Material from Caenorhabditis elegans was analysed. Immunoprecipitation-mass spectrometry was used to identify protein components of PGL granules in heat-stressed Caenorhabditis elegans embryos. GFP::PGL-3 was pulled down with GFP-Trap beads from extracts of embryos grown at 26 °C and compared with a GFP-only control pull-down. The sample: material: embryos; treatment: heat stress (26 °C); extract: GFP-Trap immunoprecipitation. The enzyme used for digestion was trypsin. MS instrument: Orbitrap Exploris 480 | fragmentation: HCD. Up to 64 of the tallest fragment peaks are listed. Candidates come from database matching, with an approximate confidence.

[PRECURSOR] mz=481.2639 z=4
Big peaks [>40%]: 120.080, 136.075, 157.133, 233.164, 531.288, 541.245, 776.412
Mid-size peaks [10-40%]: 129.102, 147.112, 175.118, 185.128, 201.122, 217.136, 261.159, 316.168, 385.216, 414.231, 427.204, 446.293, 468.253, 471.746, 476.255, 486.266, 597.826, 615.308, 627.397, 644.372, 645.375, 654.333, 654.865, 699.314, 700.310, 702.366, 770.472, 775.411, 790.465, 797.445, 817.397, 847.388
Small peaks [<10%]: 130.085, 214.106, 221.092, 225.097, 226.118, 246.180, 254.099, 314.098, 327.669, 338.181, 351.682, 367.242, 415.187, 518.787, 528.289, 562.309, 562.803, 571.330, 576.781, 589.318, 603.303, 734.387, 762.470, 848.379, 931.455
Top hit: RIDTELASHEPQVSLVK
Confidence: 0.99
Runners-up: none
Mods: none
Mass error: -0.2 ppm
Bonds covered: 11 of 16
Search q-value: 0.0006
Species: Caenorhabditis elegans
Assigned peaks:
147.11: y1
246.18: y2
446.29: y4
770.47: y7
518.79: y9^2+
562.31: y10^2+
597.83: y11^2+
589.32: y16^3+
385.22: b3
486.27: b4
615.31: b5
576.78: b10^2+
129.10: y1-H2O
130.09: y1-NH3
645.38: y12-H2O^2+
468.25: b4-H2O